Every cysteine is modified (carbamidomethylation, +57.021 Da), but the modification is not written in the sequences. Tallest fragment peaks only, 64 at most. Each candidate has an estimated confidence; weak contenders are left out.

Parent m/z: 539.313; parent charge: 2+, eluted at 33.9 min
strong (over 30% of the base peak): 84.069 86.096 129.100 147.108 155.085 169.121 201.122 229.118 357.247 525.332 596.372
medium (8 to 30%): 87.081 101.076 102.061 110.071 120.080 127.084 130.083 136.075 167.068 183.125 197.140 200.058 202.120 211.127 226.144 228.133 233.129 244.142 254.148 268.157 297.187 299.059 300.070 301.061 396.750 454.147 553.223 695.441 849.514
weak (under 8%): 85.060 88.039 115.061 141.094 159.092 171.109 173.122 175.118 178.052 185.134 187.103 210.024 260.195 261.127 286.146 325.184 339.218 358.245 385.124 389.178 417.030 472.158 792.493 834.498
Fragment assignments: 260.195 = y2 +IK | 357.247 = y3 +P | 525.332 = y5 +PA | 596.372 = y6 +A | 695.441 = y7 +V | 792.493 = y8 +P | 396.750 = y8++ | 849.514 = y9 +G | 229.118 = b2 +DL | 129.100 = y1-H2O | 130.083 = y1-NH3 | 88.039 = a1 | 201.122 = a2 | 254.148 = internal GPV | 325.184 = internal GPVA | 86.096 = L/I immonium
Candidates:
#1 DLGPVAPAPIK, probability 0.90
PTMs: none | Calculated mass: 1076.6230 Da | Bonds covered: 7 of 10 | Organism: Mus musculus | Order not shown by the fragments: D1-L2, P7-A8, I10-K11

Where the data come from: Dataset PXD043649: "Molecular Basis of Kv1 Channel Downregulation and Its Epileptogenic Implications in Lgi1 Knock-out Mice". The sample was prepared from Mus musculus. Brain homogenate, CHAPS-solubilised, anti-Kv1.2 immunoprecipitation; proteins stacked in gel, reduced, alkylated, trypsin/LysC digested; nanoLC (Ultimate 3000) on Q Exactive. Conditions of this sample: extract: anti-Kv1.2 immunoprecipitate (CHAPS-solubilised). Proteins were digested with trypsin. Acquisition instrument: Q Exactive.